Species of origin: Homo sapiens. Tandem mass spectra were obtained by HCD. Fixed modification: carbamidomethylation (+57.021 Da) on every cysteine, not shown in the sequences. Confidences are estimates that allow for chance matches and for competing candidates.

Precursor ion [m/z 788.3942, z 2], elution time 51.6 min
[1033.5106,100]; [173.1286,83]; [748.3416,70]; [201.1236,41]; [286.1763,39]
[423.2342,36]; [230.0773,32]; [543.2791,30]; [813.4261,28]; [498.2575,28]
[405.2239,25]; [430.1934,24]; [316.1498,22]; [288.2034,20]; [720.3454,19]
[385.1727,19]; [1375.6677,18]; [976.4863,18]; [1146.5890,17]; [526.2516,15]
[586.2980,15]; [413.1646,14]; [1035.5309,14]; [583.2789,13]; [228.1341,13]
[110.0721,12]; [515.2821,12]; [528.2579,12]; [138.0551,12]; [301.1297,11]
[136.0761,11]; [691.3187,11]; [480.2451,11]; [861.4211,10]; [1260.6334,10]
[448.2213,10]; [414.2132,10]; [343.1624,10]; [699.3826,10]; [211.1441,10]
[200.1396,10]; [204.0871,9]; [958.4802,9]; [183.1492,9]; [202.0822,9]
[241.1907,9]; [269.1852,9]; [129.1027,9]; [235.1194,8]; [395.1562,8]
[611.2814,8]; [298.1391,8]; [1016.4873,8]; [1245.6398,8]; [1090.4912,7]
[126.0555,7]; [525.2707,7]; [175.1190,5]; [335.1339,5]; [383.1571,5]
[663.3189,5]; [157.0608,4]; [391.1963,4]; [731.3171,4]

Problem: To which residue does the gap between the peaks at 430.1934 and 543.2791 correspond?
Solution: The step is 113.0857; leucine or isoleucine (L/I) has residue mass 113.0841 and matches it.

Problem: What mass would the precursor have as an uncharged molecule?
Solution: Taking the proton mass 1.00728 off the m/z and then multiplying by 2 gives 1574.774 Da.

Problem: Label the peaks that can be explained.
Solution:
y3 286.18
y4 423.23
y5 586.30
y6 699.38
y7 813.43
y8 976.49
y9 1033.51
y10 1146.59
y11 1260.63
y12 1375.67
b2 201.12
b3 316.15
b4 430.19
b5 543.28
y4-H2O 405.22
y9-NH3 1016.49
b3-H2O 298.14
b4-NH3 413.16
b5-H2O 525.27
b5-NH3 526.25
a2 173.13
a5 515.28
PL-CO internal 183.15
NL-CO internal 200.14
DN-CO internal 202.08
PL internal 211.14
NL internal 228.13
DN internal 230.08
HP internal 235.12
YH internal 301.13
GYN internal 335.13
LDN internal 343.16
YNL internal 391.20
LYH internal 414.21
NLGY internal 448.22
NLYH internal 528.26
immonium H 110.07
immonium Y 136.08

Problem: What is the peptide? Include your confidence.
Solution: SLDNLGYNLYHPLG
Match probability: 99%
Not ruled out: nothing close

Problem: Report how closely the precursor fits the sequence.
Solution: m/z (calc) = 788.3937; error = +0.6 ppm.

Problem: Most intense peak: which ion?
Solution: Assignment for m/z 1033.5106: y9, i.e. the last 9 residues (GYNLYHPLG), charge 1+.

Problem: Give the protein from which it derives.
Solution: Plasmalemma vesicle-associated protein (PLVAP, Q9BX97), residues 249 to 262.